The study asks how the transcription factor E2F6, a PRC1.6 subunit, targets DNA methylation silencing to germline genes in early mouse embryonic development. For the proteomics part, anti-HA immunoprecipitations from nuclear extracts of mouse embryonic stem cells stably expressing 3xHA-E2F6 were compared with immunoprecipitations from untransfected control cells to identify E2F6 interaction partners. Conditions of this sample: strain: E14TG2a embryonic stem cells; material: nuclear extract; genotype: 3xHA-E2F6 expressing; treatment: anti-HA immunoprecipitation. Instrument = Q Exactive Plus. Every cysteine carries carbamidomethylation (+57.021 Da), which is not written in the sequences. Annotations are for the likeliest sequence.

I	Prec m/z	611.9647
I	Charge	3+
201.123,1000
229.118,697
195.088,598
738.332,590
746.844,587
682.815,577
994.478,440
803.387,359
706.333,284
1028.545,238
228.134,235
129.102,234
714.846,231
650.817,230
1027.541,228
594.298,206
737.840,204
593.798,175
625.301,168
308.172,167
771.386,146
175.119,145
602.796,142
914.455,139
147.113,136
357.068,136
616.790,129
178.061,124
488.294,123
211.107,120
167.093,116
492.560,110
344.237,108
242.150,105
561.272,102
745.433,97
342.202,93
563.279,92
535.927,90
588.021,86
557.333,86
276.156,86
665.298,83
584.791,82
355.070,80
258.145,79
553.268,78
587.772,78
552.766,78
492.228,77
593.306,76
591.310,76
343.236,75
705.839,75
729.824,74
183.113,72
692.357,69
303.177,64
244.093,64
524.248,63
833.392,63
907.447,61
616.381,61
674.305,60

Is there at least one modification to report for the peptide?
Yes. Present: oxidation on M8.

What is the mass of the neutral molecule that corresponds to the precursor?
The neutral mass is 1832.872 Da, from (m/z − 1.00728) × 3.

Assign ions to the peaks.
mz,ion
175.119,y1 +R
303.177,y2 +Q
488.294,y4 +GK
745.433,y6 +EK
561.272,y9++ +NM[+15.9949]D
625.301,y10++ +Q
682.815,y11++ +D
746.844,y12++ +Q
803.387,y13++ +I
535.927,y13+++
229.118,b2 +DL
342.202,b3 +I
593.306,y10-CH4SO++
616.790,y10-NH3++
650.817,y11-CH4SO++
674.305,y11-NH3++
714.846,y12-CH4SO++
737.840,y12-H2O++
738.332,y12-NH3++
771.386,y13-CH4SO++
211.107,b2-H2O
201.123,a2
242.150,internal-IQ
244.093,internal-QD
258.145,internal-EK

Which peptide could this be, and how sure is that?
DLIQDQNM[+15.9949]DEKGKQR
Probability correct: 99%
Other contenders: none found